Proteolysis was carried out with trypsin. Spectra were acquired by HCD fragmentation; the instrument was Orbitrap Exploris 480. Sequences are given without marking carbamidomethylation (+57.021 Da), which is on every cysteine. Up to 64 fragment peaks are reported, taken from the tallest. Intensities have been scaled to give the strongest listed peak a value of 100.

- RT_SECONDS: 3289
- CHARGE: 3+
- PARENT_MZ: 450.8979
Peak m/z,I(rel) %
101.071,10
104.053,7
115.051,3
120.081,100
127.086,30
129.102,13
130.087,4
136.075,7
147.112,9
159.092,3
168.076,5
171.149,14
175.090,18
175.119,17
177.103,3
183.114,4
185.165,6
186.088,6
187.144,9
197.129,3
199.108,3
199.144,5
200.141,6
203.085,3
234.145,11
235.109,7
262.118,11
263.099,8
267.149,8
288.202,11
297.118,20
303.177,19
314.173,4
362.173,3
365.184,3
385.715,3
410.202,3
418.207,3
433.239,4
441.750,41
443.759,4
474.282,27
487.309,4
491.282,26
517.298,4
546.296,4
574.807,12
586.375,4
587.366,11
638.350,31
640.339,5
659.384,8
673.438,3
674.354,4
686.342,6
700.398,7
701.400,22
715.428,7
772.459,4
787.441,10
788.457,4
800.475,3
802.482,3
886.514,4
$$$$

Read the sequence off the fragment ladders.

A precursor at m/z 450.8979 with charge 3+ means a neutral mass of 1349.672 Da.

Stepping through the y ions from the C-terminus, beginning from water plus a proton (19.018):
y1 175.119: +156.101 = R
y2 303.177: +128.058 = Q
y3 418.207: +115.030 = D
y4 546.296: +128.089 = K
y5 659.384: +113.088 = L/I
y6 787.441: +128.057 = Q
y7 886.514: +99.073 = V
Step from the final y ion to the whole peptide (MH+): 464.17 = an open gap

That gives [gap 464.17]VQLKDQR; these steps do not settle the rest. L stands for leucine or isoleucine, which have the same mass.

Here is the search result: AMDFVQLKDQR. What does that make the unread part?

The gap of 464.17 is AMDF, calculated 464.173.
Its calculated mass is 1349.676 Da, and the precursor gives 1349.672.

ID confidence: 0.99
Peak labels: 101.071 Imm-Q, 104.053 Imm-M, 120.081 Imm-F, 175.090 a2, 175.119 y1, 203.085 b2, 303.177 y2, 362.173 int. DFV, 385.715 y6-NH3²⁺, 418.207 y3, 443.759 y7²⁺, 517.298 y8²⁺, 546.296 y4, 574.807 y9²⁺, 659.384 y5, 787.441 y6, 886.514 y7